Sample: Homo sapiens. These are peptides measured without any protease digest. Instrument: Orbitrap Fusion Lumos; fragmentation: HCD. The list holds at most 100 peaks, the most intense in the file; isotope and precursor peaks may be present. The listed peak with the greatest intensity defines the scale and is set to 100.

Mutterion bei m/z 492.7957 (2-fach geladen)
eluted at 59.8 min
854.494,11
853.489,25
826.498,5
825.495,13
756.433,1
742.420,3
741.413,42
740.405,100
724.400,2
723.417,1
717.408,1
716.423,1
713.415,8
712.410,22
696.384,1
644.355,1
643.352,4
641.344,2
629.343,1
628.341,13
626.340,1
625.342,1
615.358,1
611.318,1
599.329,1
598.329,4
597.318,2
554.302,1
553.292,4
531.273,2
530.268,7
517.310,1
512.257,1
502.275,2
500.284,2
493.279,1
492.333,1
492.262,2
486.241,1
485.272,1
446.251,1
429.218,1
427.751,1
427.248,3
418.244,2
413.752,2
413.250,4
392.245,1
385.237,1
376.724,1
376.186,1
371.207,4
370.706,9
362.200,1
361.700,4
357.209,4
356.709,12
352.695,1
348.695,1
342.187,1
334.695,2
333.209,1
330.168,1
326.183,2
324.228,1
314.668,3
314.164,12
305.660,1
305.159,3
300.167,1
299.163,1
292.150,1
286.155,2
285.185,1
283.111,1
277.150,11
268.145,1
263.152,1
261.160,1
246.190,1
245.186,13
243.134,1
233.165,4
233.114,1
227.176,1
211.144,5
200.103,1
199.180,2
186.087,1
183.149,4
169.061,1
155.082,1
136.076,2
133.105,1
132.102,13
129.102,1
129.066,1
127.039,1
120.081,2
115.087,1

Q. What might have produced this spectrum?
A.
1. GQRSTPLII	near certain

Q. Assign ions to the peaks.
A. 132.10: y1, 245.19: y2, 186.09: b2, 342.19: b3, 429.22: b4, 530.27: b5, 314.16: b6(2+), 740.41: b7, 370.71: b7(2+), 853.49: b8, 427.25: b8(2+), 227.18: y2-H2O, 169.06: b2-NH3, 512.26: b5-H2O, 305.16: b6-H2O(2+), 361.70: b7-H2O(2+), 418.24: b8-H2O(2+), 502.28: a5, 712.41: a7, 825.50: a8, 183.15: internal PL-CO, 211.14: internal PL, 324.23: internal PLI, 133.11: y1 M+1, 246.19: y2 M+1, 305.66: b6-H2O(2+) M+1, 314.67: b6(2+) M+1, 362.20: b7-H2O(2+) M+1, 371.21: b7(2+) M+1, 427.75: b8(2+) M+1, 531.27: b5 M+1, 713.42: a7 M+1, 741.41: b7 M+1, 742.42: b7 M+2, 826.50: a8 M+1, 854.49: b8 M+1

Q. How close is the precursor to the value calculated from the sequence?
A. The m/z calculates to 492.7955, so the error is +0.5 ppm.

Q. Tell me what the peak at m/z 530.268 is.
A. The peak at m/z 530.268 belongs to b5, i.e. the first 5 residues (GQRST), charge 1+.

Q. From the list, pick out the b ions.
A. b2, b3, b4, b5, b6, b7 and b8.

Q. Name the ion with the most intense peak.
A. The annotation at m/z 740.405 is b7, which stands for the first 7 residues (GQRSTPL), charge 1+.